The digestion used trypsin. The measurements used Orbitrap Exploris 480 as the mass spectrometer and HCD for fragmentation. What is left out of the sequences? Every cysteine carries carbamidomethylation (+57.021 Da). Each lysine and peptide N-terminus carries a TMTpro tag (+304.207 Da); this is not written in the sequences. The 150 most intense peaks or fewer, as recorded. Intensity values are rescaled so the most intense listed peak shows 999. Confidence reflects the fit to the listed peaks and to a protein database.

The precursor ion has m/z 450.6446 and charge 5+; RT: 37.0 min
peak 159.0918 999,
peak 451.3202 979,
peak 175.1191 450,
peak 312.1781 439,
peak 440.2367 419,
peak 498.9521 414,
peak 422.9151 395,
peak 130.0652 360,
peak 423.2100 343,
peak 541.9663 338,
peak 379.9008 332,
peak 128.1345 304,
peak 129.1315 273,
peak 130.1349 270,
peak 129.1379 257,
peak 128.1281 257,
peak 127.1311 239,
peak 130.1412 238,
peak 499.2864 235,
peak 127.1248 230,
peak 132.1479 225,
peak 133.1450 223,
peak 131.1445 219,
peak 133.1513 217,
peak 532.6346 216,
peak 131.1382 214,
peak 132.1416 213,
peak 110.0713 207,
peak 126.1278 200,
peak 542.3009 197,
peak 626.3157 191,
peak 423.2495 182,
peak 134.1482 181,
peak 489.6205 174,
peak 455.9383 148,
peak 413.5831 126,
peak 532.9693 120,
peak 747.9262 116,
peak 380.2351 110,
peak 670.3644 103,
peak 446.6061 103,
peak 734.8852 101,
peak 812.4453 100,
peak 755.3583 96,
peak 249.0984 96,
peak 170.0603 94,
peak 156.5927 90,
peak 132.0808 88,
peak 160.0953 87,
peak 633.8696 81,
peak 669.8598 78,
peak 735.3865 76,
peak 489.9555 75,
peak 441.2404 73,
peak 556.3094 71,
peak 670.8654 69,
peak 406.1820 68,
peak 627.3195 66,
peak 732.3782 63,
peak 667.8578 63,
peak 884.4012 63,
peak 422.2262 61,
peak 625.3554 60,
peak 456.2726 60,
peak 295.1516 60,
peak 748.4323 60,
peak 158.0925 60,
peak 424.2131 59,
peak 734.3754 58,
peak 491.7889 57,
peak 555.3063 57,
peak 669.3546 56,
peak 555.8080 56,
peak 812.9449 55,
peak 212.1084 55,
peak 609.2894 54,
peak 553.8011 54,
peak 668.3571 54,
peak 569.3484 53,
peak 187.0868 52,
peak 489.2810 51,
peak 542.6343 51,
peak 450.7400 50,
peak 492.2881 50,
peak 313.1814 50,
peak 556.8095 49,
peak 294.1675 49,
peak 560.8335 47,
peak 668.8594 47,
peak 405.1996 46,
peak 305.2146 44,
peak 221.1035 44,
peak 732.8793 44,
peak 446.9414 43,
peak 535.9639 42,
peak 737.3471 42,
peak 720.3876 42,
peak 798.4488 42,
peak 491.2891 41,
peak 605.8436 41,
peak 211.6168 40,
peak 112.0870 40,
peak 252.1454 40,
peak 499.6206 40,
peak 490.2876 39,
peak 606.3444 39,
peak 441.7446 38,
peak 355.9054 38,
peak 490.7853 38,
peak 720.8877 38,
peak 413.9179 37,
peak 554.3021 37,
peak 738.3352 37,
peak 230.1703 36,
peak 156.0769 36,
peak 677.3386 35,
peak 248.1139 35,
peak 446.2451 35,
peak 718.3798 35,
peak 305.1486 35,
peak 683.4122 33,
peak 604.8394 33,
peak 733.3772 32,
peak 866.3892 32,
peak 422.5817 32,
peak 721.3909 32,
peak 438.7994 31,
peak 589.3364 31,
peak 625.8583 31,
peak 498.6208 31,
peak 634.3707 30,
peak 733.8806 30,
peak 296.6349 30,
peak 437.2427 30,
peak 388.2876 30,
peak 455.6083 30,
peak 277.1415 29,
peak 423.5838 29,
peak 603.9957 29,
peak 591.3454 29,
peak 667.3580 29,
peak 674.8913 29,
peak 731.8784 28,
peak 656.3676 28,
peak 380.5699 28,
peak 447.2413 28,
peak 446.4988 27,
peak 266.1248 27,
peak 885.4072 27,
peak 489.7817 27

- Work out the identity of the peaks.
  175.12  y1
312.18  y2
156.59  y2++
440.24  y3
626.32  y4
755.36  y5
884.40  y6
569.35  b4++
379.90  b4+++
633.87  b5++
422.92  b5+++
455.94  b6+++
747.93  b7++
498.95  b7+++
812.45  b8++
541.97  b8+++
604.00  b9+++
158.09  y1-NH3
294.17  y2-H2O
295.15  y2-NH3
422.23  y3-H2O
423.21  y3-NH3
212.11  y3-NH3++
609.29  y4-NH3
305.15  y4-NH3++
737.35  y5-H2O
738.34  y5-NH3
866.39  y6-H2O
438.80  b2-NH3++
560.83  b4-NH3++
625.36  b5-NH3++
674.89  b6-NH3++
447.24  p-NH3^5
266.12  int. QH
110.07  immonium H
112.09  immonium R-NH3
159.09  immonium W
305.21  cleaved tag
126.13  reporter
127.12  reporter
127.13  reporter
128.13  reporter
128.13  reporter
129.13  reporter
129.14  reporter
130.13  reporter
130.14  reporter
131.14  reporter
131.14  reporter
132.14  reporter
132.15  reporter
133.15  reporter
133.15  reporter
134.15  reporter
160.10  immonium W isotope
313.18  y2 isotope
380.24  b4+++ isotope
380.57  b4+++ 2nd isotope
423.25  b5+++ isotope
423.58  b5+++ 2nd isotope
424.21  y3-NH3 isotope
441.24  y3 isotope
456.27  b6+++ isotope
499.29  b7+++ isotope
499.62  b7+++ 2nd isotope
542.30  b8+++ isotope
542.63  b8+++ 2nd isotope
625.86  b5-NH3++ isotope
627.32  y4 isotope
634.37  b5++ isotope
748.43  b7++ isotope
812.94  b8++ isotope
885.41  y6 isotope

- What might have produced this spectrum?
  RKEDEVEEWQHR
Certainty: very high, 99%

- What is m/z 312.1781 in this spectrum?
  m/z 312.1781 is y2: the last 2 residues (HR), charge 1+.

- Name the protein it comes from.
  Ezrin (EZR, P15311), residues 437 to 448.

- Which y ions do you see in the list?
  y1, y2, y3, y4, y5 and y6.